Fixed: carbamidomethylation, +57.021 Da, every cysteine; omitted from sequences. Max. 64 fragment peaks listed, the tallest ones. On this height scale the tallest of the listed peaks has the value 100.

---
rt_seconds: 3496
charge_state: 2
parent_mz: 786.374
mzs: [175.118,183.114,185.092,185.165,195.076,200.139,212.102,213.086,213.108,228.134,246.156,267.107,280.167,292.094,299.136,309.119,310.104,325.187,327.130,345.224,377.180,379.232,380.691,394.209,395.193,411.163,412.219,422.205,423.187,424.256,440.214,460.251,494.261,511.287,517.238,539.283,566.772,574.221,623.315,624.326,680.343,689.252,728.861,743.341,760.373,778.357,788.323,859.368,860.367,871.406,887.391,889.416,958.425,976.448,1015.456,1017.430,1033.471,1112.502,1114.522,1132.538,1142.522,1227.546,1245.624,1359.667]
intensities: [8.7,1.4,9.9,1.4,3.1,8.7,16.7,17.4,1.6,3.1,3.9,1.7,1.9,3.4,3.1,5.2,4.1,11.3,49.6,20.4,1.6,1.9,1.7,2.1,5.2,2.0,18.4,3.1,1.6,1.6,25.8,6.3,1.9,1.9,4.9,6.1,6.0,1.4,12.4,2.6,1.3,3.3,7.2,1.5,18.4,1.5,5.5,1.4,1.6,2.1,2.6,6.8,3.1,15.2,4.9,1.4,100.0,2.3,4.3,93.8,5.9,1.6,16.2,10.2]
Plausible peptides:
1. DPNIVGSEHYDVAR (very strong)
Share of listed intensity explained: 91%
Protein: ATP synthase F(1) complex subunit beta, mitochondrial (ATP5F1B, P06576)
Protein positions: 409-422
Taxon: Homo sapiens
Stretches of unproven order: none
Fragment matches: y_1 at 175.118, a_2 at 185.092, b_2-18 at 195.076, int(NI-28) at 200.139, int(PN) at 212.102, b_2 at 213.086, int(PN) iso1 at 213.108, int(NI) at 228.134, y_2 at 246.156, int(EH) at 267.107, a_3 at 299.136, b_3-18 at 309.119, b_3-17 at 310.104, int(PNI) at 325.187, b_3 at 327.130, y_3 at 345.224, int(GSEH) at 411.163, a_4 at 412.219, b_4-18 at 422.205, b_4-17 at 423.187, int(PNIV) at 424.256, b_4 at 440.214, y_4 at 460.251, a_5 at 511.287, y_9(2+) at 517.238, b_5 at 539.283, y_10(2+) at 566.772, y_5 at 623.315, y_13(2+) at 728.861, y_6-17 at 743.341, y_6 at 760.373, y_7-18 at 871.406, y_7 at 889.416, y_8 at 976.448, y_9-18 at 1015.456, y_9 at 1033.471, b_10 at 1112.502, y_10-18 at 1114.522, y_10 at 1132.538, y_11 at 1245.624, y_12 at 1359.667

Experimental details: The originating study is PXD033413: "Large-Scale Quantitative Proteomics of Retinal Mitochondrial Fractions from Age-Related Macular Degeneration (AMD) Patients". Organism: Homo sapiens. Sample details: material: retinal pigment epithelium, organelle-enriched fraction; clinical group: no AMD (Minnesota Grading System stage 1). Enzymatic digestion was performed using trypsin. Analysis was carried out on Orbitrap Fusion Lumos.